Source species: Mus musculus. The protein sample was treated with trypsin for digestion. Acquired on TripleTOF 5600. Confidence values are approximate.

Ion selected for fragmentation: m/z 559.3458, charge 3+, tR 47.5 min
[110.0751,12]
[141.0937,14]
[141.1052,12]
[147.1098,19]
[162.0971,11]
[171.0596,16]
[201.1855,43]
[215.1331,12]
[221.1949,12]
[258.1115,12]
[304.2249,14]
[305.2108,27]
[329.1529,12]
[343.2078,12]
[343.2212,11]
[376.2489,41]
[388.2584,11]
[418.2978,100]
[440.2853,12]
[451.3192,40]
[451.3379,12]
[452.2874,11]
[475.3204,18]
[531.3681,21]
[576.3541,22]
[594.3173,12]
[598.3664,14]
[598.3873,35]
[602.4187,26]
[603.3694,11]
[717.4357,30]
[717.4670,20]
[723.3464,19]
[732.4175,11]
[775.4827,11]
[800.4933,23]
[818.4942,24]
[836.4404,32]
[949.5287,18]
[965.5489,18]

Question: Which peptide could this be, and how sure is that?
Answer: [+304.2054]-IIADTFLFK[+304.2054] (0.99)

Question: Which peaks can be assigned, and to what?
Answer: 451.3192 [y1], 598.3873 [y2], 418.2978 [b1], 602.4187 [b3], 818.4942 [b5], 305.2108 [intact tag]

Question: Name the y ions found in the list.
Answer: y1 and y2.

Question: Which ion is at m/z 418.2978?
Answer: The peak at m/z 418.2978 belongs to b1, i.e. the first residue (I), charge 1+.

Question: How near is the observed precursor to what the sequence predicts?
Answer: Theoretical m/z = 559.3463, thus error = -0.9 ppm.